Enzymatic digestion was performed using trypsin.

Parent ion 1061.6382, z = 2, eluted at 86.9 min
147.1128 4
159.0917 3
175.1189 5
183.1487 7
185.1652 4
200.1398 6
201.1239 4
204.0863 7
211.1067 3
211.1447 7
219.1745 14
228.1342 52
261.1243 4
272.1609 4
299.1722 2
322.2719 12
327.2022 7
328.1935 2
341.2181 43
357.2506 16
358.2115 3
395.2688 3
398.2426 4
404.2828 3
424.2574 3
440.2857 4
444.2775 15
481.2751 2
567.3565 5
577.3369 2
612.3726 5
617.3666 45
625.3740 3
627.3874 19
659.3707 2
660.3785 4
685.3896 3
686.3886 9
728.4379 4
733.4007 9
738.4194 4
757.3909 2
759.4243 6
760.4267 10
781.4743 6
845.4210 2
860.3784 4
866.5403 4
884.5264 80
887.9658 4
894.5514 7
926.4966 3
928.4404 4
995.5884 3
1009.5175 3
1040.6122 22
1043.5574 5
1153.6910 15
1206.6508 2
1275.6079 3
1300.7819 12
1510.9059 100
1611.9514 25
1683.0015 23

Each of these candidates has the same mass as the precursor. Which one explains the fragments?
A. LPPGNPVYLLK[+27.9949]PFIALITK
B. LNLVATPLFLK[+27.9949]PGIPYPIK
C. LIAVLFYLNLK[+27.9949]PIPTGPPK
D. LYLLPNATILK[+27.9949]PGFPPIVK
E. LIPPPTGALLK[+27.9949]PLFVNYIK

Choice B (LNLVATPLFLK[+27.9949]PGIPYPIK). Totals of matched b and y ions: 3 for A, 14 for B, 3 for C, 1 for D and 1 for E.

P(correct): 0.90
Ion assignments:
147.11	y1
183.15	internal-PL-CO
200.14	a2
211.11	b2-NH3
211.14	internal-PL
228.13	b2
261.12	internal-PY
272.16	internal-VAT
327.20	internal-NLV
341.22	b3
357.25	y3
358.21	internal-PLF
398.24	internal-NLVA
424.26	internal-LK[+27.9949]PG
440.29	b4
612.37	b6
617.37	y5
627.39	internal-PLFLK[+27.9949]
884.53	y8
1040.61	y9
1153.69	y10
1300.78	y11
1510.91	y13
1611.95	y14
1683.00	y15